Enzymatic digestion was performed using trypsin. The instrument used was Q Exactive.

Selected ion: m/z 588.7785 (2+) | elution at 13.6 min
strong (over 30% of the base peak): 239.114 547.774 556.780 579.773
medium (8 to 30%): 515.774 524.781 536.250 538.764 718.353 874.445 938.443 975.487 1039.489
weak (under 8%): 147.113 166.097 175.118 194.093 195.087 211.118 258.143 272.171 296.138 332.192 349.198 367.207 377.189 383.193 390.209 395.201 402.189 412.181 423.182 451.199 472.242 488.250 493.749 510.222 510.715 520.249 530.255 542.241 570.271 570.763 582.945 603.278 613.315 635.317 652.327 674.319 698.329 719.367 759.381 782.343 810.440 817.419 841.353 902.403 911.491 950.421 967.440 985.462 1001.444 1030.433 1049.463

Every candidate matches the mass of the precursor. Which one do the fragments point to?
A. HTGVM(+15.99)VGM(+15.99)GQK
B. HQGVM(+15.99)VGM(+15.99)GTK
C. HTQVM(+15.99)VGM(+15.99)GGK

HTGVM(+15.99)VGM(+15.99)GQK, choice A. How many b and y ions does each candidate match? 16 for A, 4 for B and 6 for C.

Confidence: 99%
Annotated peaks:
mz,ion
147.113,y1
211.118,a2
239.114,b2
258.143,y2-NH3
296.138,b3
332.192,y3
367.207,a4
377.189,b4-H2O
395.201,b4
423.182,b8++
488.250,y10-CH4SO++
520.249,y10++
536.250,y5
542.241,b5
556.780,p-CH4SO++
579.773,p-H2O++
635.317,y6
698.329,b7
718.353,y7-CH4SO
782.343,y7
817.419,y8-CH4SO
874.445,y9-CH4SO
902.403,b9
938.443,y9
975.487,y10-CH4SO
1030.433,b10
1039.489,y10